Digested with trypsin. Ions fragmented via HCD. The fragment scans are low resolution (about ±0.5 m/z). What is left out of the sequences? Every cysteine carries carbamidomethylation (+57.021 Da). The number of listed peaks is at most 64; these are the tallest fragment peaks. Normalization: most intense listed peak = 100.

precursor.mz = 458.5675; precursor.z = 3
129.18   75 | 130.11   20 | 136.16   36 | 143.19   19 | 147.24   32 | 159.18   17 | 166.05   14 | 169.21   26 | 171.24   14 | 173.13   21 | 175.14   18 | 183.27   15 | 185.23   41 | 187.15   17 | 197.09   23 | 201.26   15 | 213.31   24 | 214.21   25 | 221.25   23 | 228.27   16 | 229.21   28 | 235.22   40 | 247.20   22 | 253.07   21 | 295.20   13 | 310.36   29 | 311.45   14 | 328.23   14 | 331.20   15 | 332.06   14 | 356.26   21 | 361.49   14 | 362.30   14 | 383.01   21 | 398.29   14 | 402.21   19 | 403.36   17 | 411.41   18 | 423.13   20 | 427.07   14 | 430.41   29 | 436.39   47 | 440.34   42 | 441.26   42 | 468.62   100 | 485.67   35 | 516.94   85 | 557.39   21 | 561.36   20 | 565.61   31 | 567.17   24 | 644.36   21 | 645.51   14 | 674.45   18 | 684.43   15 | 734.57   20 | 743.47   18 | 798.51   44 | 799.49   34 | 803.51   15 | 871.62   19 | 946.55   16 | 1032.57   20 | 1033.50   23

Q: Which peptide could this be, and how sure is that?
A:
1. GAVNPHDLLM(+15.99)YK: 98%

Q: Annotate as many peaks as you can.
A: 147.24 (y1 +K) | 310.36 (y2 +Y) | 229.21 (y3++ +M(+15.99)) | 798.51 (y6 +DLL) | 468.62 (y7++ +H) | 1032.57 (y8 +P) | 516.94 (y8++) | 129.18 (b2 +GA) | 228.27 (b3 +V) | 136.16 (immonium Y)

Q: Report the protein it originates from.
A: DNA-directed RNA polymerase subunit beta' (rpoC, Q9RVW0), residues 1349 to 1360.